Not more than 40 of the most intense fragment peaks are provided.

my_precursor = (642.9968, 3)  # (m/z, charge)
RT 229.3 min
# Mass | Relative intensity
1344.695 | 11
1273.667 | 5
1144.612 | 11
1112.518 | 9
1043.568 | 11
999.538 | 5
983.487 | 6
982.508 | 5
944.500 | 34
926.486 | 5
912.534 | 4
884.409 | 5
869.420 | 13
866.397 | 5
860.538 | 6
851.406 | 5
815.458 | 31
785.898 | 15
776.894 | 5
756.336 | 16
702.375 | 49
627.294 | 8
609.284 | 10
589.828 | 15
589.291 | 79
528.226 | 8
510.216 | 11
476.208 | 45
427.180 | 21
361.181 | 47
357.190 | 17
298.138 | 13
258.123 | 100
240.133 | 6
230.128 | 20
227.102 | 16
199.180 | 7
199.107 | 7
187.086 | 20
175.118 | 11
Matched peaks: 175.12 -> y1; 361.18 -> y3; 476.21 -> y4; 589.29 -> y5; 702.38 -> y6; 815.46 -> y7; 944.50 -> y8; 1043.57 -> y9; 1144.61 -> y10; 1273.67 -> y11; 1344.70 -> y12; 785.90 -> y14^2; 258.12 -> b2; 357.19 -> b3; 884.41 -> b8; 983.49 -> b9; 1112.52 -> b10; 926.49 -> y8-H2O; 776.89 -> y14-H2O^2; 866.40 -> b8-H2O; 230.13 -> a2; 199.11 -> int PE-CO; 227.10 -> int PE; 298.14 -> int PEA; 427.18 -> int PEAE; 528.23 -> int PEAET; 627.29 -> int PEAETV
Possible sequences:
  AWVPEAETVELILDGER (confidence 99%)
PTMs: none
Molecular formula: C86H135N21O29
Theoretical neutral mass: 1925.9735 Da
Explained intensity: 83%
Backbone bonds with an ion: 13 of 16
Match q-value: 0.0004

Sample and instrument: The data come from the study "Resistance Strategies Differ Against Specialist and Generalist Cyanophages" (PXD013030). Sample conditions: organism: Synechococcus; treatment: cyanophage infection. Digestion enzyme: trypsin. Which instrument and fragmentation? Q Exactive and HCD.